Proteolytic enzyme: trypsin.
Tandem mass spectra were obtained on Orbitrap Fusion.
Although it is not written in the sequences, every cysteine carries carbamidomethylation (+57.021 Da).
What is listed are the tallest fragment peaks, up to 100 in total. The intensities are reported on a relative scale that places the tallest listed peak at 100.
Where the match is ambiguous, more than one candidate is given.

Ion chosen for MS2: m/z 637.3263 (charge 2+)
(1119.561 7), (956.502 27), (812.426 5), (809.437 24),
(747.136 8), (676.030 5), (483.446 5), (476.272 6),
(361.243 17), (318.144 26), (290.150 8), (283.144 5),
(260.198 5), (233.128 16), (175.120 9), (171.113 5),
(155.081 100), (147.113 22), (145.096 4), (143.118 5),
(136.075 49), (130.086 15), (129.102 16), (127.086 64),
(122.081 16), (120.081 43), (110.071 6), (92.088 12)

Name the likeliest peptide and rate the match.
GPYFGLYDTLK (99%)

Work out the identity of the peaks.
147.113 = y_1 +K; 260.198 = y_2 +L; 361.243 = y_3 +T; 476.272 = y_4 +D; 809.437 = y_7 +GLY; 956.502 = y_8 +F; 1119.561 = y_9 +Y; 155.081 = b_2 +GP; 318.144 = b_3 +Y; 129.102 = y_1-H2O; 130.086 = y_1-NH3; 127.086 = a_2; 290.150 = a_3; 143.118 = internal GL-CO; 171.113 = internal GL; 120.081 = F immonium; 136.075 = Y immonium

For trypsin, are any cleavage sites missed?
Zero missed sites.